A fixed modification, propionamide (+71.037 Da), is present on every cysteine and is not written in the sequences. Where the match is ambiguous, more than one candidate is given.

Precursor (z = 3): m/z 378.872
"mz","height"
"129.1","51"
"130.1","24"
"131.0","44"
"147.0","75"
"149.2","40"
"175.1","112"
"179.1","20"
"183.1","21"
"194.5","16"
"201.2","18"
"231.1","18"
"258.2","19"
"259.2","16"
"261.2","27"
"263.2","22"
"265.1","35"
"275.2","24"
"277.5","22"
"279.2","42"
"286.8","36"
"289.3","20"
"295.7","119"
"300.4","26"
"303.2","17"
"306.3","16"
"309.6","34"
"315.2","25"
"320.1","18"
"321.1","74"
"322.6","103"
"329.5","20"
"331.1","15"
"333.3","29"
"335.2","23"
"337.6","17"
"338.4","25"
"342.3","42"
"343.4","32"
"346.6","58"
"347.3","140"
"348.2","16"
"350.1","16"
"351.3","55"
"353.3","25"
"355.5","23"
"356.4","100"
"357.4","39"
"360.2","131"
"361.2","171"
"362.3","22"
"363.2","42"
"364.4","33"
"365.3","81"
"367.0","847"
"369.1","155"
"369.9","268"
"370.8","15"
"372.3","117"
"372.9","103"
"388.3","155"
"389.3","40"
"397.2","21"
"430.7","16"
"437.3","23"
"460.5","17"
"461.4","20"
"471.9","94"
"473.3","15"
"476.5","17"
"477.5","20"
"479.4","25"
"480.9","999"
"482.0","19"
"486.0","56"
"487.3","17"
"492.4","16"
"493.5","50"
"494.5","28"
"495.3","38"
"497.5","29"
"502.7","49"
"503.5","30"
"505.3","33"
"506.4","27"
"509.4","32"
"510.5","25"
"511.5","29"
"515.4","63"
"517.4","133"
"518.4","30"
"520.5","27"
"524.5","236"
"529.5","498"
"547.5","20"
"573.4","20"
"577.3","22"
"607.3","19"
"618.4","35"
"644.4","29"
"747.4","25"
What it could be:
- SSSKDIEIQK, 99%
Modified residues: none; Elemental formula: C47H83N13O19; Monoisotopic mass: 1133.5928 Da; Intensity explained: 31%; Bonds covered: 6 of 9; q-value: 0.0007; Species: Clostridioides difficile; Precursor neutral mass: 1133.594 Da; Order not shown by the fragments: S3-D5, Q9-K10
Peak identities:
* 175.1 = b2
* 275.2 = y2
* 365.3 = b7-H2O 2+
* 372.3 = b4-H2O
* 388.3 = y3
* 389.3 = y3 M+1
* 471.9 = y8-H2O 2+
* 480.9 = y8 2+
* 505.3 = b5
* 517.4 = y4
* 518.4 = y4 M+1
* 524.5 = y9 2+
* 618.4 = b6
* 747.4 = b7

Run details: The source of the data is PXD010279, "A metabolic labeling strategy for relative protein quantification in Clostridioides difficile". The sample under study is from Clostridioides difficile 630. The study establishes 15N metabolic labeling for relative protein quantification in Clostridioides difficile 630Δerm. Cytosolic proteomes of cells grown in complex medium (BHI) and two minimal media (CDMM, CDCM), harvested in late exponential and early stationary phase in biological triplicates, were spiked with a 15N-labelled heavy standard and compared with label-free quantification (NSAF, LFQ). Cytosolic protein from sonicated cells, 14N sample mixed 1:1 with 15N heavy standard, SDS-PAGE with 10 gel slices, in-gel trypsin digestion, iRT peptides; nanoLC C18 80 min gradient, LTQ Orbitrap Velos Pro, top-20 DDA. Experimental condition: strain: 630Δerm; material: cells; extract: cytosolic protein fraction; medium: brain heart infusion (BHI) complex medium; time: late exponential phase; internal standard: 15N-labelled cells grown on 15N-CDCM. The digestion used trypsin. Instrument: LTQ Orbitrap Velos, CID. MS2 resolution: low (0.5 m/z tolerance).